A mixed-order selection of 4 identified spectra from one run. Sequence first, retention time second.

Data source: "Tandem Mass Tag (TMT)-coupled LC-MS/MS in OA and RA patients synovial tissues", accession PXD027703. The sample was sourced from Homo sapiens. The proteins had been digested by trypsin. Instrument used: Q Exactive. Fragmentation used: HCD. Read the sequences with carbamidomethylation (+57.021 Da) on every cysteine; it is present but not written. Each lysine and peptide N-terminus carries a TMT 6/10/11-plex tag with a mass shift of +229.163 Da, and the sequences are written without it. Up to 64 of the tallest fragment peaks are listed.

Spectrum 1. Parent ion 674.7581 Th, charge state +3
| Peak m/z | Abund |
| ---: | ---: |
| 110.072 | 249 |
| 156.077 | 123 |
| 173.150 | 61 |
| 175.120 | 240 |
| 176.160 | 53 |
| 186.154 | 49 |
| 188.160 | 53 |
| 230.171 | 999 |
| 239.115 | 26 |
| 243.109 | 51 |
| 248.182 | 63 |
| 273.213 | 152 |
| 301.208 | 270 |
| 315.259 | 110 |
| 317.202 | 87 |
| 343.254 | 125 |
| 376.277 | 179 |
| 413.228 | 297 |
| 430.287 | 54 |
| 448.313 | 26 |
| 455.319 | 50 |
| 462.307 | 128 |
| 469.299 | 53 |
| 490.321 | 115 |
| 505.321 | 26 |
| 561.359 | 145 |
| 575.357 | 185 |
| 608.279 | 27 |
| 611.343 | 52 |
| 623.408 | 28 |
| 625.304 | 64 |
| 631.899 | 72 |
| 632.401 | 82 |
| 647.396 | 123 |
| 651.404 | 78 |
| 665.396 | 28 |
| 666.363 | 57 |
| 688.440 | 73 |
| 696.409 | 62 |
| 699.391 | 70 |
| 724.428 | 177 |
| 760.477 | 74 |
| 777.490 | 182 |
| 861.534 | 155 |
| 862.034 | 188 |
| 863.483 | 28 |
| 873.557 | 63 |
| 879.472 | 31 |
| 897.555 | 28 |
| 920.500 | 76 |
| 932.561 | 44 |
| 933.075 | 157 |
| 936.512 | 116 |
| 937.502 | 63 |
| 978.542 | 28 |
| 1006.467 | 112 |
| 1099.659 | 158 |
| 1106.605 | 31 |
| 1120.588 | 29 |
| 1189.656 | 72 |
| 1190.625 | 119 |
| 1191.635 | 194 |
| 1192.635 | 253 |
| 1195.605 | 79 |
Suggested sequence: APAPKPELIAAEK (99%)
Peak assignments:
whole tag	230.171
a1	273.213
b1	301.208
y1	376.277
b5^2	462.307
b3	469.299
y2	505.321
b7^2	575.357
int. PAPK	623.408
b8^2	631.899
b8^2 iso1	632.401
y4	647.396
b9^2	688.440
y5	760.477
y10^2	777.490
y12^2	861.534
y12^2 iso1	862.034
y6	873.557
y8	1099.659
Probable second peptide in the scan: LFAYPDTHR/2 at m/z 674.87, with y1 175.120, y3 413.228, b2 490.321, b3 561.359, y5 625.304, b4 724.428, b6 936.512
Eluted at 28.4 min

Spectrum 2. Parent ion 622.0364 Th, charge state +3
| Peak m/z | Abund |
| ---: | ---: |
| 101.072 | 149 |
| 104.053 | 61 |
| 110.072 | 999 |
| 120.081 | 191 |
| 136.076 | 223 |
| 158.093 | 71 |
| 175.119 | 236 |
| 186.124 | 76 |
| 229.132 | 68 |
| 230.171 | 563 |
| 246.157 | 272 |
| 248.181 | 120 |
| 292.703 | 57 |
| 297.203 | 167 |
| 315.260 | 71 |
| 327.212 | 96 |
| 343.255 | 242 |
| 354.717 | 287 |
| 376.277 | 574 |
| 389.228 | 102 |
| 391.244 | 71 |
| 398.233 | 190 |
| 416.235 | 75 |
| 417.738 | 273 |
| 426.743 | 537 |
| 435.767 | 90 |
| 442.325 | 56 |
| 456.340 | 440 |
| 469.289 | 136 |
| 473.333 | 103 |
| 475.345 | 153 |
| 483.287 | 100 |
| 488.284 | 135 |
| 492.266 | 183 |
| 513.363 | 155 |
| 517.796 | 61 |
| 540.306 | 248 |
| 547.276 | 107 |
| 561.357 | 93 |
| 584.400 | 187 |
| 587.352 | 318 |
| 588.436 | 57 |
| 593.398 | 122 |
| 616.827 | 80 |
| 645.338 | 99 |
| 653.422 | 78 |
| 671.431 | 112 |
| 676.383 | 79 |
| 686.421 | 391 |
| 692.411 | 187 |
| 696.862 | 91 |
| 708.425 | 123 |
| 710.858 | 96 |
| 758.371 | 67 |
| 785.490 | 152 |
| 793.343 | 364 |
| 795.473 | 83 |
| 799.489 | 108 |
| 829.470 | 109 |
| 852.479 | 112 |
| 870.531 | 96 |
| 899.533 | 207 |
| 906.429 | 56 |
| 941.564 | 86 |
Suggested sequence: LLHDSGLNVVVLEAR (99%)
Peak assignments:
imm. H	110.072
y1-NH3	158.093
y1	175.119
y2-NH3	229.132
whole tag	230.171
y2	246.157
b3^2	297.203
a1	315.260
b1	343.255
b4^2	354.717
b5-H2O^2	389.228
b5^2	398.233
b6-H2O^2	417.738
b6^2	426.743
b2	456.340
b7^2	483.287
y4	488.284
b8^2	540.306
y5	587.352
b3	593.398
y6	686.421
b4	708.425
y7	785.490
b6	852.479
y8	899.533
Eluted at 42.9 min

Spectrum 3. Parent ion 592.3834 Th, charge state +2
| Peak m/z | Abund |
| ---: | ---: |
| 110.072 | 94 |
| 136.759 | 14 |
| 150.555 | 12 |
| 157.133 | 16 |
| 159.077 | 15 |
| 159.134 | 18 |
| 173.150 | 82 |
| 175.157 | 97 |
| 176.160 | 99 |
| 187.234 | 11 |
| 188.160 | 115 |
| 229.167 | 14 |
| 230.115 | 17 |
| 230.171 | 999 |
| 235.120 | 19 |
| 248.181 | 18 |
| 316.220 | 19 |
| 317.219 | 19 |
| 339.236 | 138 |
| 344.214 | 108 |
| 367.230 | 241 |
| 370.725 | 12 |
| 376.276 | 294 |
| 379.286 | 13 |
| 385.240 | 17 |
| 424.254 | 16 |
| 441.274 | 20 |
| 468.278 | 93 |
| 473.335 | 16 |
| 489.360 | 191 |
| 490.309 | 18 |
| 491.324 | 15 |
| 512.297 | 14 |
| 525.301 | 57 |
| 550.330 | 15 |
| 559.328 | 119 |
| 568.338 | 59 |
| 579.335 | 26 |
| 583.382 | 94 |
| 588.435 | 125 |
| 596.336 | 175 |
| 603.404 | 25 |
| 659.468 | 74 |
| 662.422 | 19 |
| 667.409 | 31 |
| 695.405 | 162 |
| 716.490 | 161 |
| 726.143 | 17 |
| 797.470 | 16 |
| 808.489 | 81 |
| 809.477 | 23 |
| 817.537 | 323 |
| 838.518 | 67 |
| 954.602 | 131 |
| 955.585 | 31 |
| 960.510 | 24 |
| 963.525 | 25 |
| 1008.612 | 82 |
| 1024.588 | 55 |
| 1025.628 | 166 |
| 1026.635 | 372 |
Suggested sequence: HTGAVLK (99%)
Peak assignments:
imm. H	110.072
int. TG	159.077
int. TGA	230.115
whole tag	230.171
a1	339.236
b1	367.230
y1	376.276
b2	468.278
y2	489.360
b3	525.301
a4	568.338
prec-H2O^2	583.382
y3	588.435
b4	596.336
y4	659.468
a5	667.409
b5	695.405
y5	716.490
b6	808.489
y6	817.537
Eluted at 13.7 min

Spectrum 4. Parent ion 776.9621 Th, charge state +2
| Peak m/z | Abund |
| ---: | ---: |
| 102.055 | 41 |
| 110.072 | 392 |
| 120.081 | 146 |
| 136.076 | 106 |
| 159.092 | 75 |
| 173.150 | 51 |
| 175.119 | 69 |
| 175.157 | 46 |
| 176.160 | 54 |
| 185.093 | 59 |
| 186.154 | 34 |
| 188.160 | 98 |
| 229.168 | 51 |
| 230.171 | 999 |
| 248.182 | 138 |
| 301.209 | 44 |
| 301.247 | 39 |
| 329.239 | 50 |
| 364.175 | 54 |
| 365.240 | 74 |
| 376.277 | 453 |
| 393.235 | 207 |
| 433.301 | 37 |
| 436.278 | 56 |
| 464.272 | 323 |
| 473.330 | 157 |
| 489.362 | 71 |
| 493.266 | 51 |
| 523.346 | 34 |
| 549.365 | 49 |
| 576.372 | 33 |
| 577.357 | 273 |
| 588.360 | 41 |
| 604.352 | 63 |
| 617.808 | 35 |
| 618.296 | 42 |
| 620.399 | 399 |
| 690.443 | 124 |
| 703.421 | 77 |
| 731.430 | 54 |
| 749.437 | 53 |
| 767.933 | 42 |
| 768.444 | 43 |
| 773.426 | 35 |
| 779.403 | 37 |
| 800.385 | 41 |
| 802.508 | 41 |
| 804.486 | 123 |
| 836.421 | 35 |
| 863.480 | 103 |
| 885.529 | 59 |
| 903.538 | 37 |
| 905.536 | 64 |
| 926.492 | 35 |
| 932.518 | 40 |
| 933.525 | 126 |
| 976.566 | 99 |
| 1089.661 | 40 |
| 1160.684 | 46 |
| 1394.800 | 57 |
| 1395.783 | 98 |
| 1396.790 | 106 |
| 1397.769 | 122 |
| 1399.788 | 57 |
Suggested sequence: YAILNEPFK (99%)
Peak assignments:
imm. E	102.055
imm. F	120.081
imm. Y	136.076
whole tag	230.171
a1	365.240
y1	376.277
b1	393.235
a2	436.278
b2	464.272
y2	523.346
a3	549.365
b3	577.357
y3	620.399
b4	690.443
y4-H2O	731.430
y4	749.437
prec-NH3^2	768.444
b5	804.486
y5	863.480
a6	905.536
b6	933.525
y6	976.566
y7	1089.661
y8	1160.684
Eluted at 41.9 min